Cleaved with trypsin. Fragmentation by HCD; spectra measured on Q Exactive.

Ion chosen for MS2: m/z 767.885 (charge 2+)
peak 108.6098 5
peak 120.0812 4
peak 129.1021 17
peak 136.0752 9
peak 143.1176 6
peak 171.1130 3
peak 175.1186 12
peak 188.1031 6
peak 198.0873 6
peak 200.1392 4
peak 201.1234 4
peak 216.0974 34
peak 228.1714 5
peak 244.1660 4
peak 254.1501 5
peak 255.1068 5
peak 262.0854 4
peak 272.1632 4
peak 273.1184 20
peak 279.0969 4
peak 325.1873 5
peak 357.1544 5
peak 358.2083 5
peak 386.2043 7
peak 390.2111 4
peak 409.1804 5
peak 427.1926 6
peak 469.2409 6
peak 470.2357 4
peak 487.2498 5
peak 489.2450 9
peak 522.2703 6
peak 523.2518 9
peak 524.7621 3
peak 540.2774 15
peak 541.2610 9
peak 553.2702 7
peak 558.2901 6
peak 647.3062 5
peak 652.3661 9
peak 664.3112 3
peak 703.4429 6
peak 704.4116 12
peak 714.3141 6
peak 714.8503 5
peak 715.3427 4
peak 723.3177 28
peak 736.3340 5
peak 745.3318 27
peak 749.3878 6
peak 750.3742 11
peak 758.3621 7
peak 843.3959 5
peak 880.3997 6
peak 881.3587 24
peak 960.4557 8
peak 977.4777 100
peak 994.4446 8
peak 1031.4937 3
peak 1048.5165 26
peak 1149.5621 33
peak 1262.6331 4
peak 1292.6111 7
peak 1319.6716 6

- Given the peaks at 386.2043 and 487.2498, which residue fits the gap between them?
  Subtraction gives 101.0455, which matches the residue mass of threonine (T) (101.0477).

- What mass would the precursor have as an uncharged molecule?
  1533.755 Da, where the mass equals 2 times (m/z − 1.00728).

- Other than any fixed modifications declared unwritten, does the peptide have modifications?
  Negative.

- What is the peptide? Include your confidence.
  NTGLTAPNGGVYTNR (0.99)

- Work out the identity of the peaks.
  175.12 -> y1; 390.21 -> y3; 553.27 -> y4; 977.48 -> y9; 489.25 -> y9^2; 1048.52 -> y10; 524.76 -> y10^2; 1149.56 -> y11; 1262.63 -> y12; 1319.67 -> y13; 216.10 -> b2; 273.12 -> b3; 386.20 -> b4; 487.25 -> b5; 558.29 -> b6; 960.46 -> y9-NH3; 1031.49 -> y10-NH3; 198.09 -> b2-H2O; 255.11 -> b3-H2O; 469.24 -> b5-H2O; 540.28 -> b6-H2O; 541.26 -> b6-NH3; 188.10 -> a2; 358.21 -> a4; 143.12 -> int. GL-CO; 171.11 -> int. GL; 136.08 -> immonium Y

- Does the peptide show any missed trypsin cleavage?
  No site was missed.

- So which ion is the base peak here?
  What appears at m/z 977.4777 is y9, namely the last 9 residues (PNGGVYTNR), charge 1+.

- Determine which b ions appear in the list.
  b2, b3, b4, b5 and b6.